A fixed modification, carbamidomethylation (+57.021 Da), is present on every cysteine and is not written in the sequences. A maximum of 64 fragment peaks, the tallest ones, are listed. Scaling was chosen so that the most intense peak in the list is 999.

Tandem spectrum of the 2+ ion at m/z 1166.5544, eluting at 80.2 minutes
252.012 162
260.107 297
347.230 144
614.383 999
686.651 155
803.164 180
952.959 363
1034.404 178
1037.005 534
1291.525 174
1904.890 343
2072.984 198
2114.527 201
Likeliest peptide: VCPAPCEGSCTLAISDPAVSIK
Reliability: 0.60
Runners-up: none of these (0.40)
Ion assignments:
- 614.383: y6
- 1037.005: y20(2+)
- 952.959: y18(2+)
- 1904.890: y18
- 260.107: b2
- 2072.984: y20
- 347.230: y3

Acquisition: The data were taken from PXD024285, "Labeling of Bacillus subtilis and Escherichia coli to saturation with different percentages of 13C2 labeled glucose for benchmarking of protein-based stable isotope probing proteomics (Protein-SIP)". Species in the dataset: Escherichia coli and Bacillus subtilis subsp. subtilis 6051-HGW. Conditions of this sample: strain: ATCC 6051; material: cells; medium: Bacillus minimal medium with glucose; treatment: glucose-2-13C labeling; dose: 0% 13C2 glucose (natural abundance). Digestion protease: trypsin. Instrument and fragmentation method: Q Exactive Plus, HCD.